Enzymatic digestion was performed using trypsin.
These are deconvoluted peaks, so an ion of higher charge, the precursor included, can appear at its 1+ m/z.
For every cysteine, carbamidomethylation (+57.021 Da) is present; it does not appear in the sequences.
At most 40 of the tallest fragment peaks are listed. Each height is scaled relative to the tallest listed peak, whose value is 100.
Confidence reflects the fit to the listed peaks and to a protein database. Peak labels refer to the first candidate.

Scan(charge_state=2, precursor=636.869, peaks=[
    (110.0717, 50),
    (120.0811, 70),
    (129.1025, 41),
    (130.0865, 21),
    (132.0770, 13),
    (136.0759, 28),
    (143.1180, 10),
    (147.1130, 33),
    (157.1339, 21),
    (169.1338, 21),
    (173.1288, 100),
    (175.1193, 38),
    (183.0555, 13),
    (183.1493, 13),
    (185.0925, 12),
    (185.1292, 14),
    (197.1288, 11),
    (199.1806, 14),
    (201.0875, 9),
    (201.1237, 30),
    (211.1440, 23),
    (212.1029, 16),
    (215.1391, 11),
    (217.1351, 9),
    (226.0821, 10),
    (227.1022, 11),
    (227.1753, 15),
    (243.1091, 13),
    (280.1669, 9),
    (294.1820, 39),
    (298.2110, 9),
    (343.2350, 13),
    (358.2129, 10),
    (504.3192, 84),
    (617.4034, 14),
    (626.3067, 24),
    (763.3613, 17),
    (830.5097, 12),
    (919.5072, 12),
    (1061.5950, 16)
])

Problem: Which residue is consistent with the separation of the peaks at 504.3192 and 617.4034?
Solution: Difference 113.0842, in line with leucine or isoleucine (L/I) (residue mass 113.0841).

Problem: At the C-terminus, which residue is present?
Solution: K (lysine).

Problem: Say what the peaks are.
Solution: Imm-F (120.08), y1-H2O (129.10), y1-NH3 (130.09), y1 (147.11), a2 (173.13), internal LP-CO (183.15), b2 (201.12), internal LP (211.14), internal NQ (243.11), y2 (294.18), internal PLF (358.21), y4 (504.32), y5 (617.40), y7 (830.51)

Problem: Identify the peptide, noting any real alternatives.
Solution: SLNQNVLPLFK
How sure: 99%
Other candidates: none close